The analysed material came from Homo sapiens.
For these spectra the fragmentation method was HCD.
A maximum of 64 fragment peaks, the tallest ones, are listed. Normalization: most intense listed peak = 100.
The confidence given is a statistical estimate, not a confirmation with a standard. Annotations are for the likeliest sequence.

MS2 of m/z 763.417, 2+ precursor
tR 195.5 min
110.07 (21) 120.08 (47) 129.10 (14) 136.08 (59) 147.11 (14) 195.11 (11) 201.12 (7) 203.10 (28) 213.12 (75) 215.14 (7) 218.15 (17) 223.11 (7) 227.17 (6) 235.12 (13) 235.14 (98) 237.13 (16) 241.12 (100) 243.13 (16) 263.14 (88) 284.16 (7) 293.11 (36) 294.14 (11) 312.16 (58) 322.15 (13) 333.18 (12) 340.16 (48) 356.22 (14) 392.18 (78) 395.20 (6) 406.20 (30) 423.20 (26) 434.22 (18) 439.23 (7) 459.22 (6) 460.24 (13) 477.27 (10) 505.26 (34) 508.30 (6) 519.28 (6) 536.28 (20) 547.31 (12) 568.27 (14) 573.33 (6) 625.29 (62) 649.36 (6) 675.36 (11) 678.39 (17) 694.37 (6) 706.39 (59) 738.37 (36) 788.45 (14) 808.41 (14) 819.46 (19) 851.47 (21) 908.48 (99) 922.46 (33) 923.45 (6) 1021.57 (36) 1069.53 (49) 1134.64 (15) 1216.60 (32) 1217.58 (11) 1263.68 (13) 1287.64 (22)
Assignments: 203.10 y2 +PS; 340.16 y3 +H; 439.23 y4 +V; 568.27 y5 +E; 625.29 y6 +G; 738.37 y7 +L; 851.47 y8 +L; 908.48 y9 +G; 1021.57 y10 +L; 1134.64 y11 +L; 1263.68 y12 +E; 263.14 b2 +VY; 392.18 b3 +E; 505.26 b4 +L; 675.36 b6 +LG; 788.45 b7 +L; 322.15 y3-H2O; 235.14 a2; 477.27 a4; 215.14 int EL-CO; 227.17 int LL; 235.12 int HP; 237.13 int VH; 243.13 int EL; 293.11 int YE; 356.22 int ELL; 406.20 int YEL; 423.20 int GEVH; 519.28 int YELL; 110.07 H immonium; 136.08 Y immonium
Possible identities:
#1 VYELLGLLGEVHPS (prob. 99%)
Monoisotopic mass: 1524.8188 Da | Cleavages seen: 11 of 13 | Species: Homo sapiens | Residues whose order the peaks leave open: V1-Y2, P13-S14